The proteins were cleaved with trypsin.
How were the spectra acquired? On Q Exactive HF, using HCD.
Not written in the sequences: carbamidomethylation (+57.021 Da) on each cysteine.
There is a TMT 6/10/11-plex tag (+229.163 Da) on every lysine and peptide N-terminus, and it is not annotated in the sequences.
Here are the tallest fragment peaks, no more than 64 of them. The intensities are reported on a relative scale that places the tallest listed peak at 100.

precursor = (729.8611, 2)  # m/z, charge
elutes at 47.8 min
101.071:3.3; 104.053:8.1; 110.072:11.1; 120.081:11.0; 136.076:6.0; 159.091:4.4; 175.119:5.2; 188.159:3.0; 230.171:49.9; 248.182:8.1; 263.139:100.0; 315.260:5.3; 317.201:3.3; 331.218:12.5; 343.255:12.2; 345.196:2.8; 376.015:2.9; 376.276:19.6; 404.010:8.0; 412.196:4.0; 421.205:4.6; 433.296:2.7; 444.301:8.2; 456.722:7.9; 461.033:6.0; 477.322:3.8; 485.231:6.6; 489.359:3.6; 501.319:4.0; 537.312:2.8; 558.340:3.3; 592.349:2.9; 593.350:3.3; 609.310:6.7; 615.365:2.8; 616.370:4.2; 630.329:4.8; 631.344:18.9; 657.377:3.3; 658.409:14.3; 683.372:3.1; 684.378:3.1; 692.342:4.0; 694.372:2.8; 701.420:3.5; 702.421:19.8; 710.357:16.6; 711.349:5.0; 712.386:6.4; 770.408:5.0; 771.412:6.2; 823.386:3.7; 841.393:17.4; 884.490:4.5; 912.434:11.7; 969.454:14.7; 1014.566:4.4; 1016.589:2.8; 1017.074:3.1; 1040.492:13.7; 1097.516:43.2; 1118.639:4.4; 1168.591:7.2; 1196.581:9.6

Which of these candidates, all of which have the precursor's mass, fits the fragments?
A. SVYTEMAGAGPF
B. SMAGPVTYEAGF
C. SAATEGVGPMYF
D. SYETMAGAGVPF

D, which is SYETMAGAGVPF.

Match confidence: secure
What each peak is:
- immonium M, 104.053
- immonium F, 120.081
- immonium Y, 136.076
- cleaved tag, 230.171
- y2, 263.139
- b1, 317.201
- b3, 609.310
- b4-H2O, 692.342
- b4, 710.357
- b5-H2O, 823.386
- b5, 841.393
- b6, 912.434
- b7, 969.454
- b8, 1040.492
- b9, 1097.516
- a10, 1168.591
- b10, 1196.581